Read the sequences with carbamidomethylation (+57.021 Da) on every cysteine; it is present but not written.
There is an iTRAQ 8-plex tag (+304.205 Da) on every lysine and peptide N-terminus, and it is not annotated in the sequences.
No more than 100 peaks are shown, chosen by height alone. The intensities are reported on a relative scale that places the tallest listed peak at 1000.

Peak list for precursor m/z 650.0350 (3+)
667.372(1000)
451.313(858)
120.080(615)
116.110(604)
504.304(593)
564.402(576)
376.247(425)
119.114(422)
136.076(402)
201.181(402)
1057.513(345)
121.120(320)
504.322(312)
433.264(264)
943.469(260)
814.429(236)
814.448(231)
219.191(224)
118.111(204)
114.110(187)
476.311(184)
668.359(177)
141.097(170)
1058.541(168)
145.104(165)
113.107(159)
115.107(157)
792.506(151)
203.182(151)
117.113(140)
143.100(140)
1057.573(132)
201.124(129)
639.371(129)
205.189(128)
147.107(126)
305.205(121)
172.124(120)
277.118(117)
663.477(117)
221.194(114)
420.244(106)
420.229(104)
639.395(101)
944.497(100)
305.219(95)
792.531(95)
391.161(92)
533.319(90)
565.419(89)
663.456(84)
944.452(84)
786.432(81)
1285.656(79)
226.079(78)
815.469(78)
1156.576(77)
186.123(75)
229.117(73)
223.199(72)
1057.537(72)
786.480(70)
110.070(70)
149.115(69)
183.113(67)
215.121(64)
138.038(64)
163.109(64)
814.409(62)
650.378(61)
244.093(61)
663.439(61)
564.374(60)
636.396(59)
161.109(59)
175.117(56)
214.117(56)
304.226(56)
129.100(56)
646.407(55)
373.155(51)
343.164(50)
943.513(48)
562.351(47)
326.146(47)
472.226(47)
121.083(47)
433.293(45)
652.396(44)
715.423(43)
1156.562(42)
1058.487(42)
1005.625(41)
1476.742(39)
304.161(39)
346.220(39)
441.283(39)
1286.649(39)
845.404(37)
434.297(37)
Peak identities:
| m/z | ion |
|---|---|
| 113.107 | reporter |
| 114.110 | reporter |
| 115.107 | reporter |
| 116.110 | reporter |
| 117.113 | reporter |
| 118.111 | reporter |
| 119.114 | reporter |
| 121.120 | reporter |
| 136.076 | imm(Y) |
| 186.123 | int(NV-CO) |
| 201.124 | int(VE-CO) |
| 214.117 | int(NV) |
| 226.079 | int(EN-H2O) |
| 229.117 | int(VE) |
| 244.093 | int(EN) |
| 277.118 | int(FE) |
| 376.247 | b1 |
| 391.161 | int(FEN) |
| 433.264 | b2 |
| 451.313 | y1 |
| 476.311 | a3 |
| 504.304 | b3 |
| 564.402 | y2 |
| 639.371 | a4 |
| 663.477 | y3 |
| 667.372 | b4 |
| 792.506 | y4 |
| 814.448 | b5 |
| 943.469 | b6 |
| 1005.625 | y6 |
| 1057.537 | b7 |
| 1156.576 | b8 |
| 1285.656 | b9 |
| 1286.649 | b9 M+1 |
Proposed peptide: AGAYFENVEVIK 0.99
Precursor mass error: -4.9 ppm; Share of listed intensity explained: 55%; Bond coverage: 11 of 11; Order taken from the database: none

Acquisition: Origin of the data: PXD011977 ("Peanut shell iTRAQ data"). This sample is of Arachis hypogaea origin. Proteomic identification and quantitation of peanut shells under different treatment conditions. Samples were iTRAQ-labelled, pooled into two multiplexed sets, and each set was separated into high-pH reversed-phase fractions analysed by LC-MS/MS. Experimental condition: run type: fraction series; material: shell; extract: high-pH reversed-phase peptide fraction; itraq channels: mixed treatment conditions. enzyme=trypsin. Measured on TripleTOF 5600.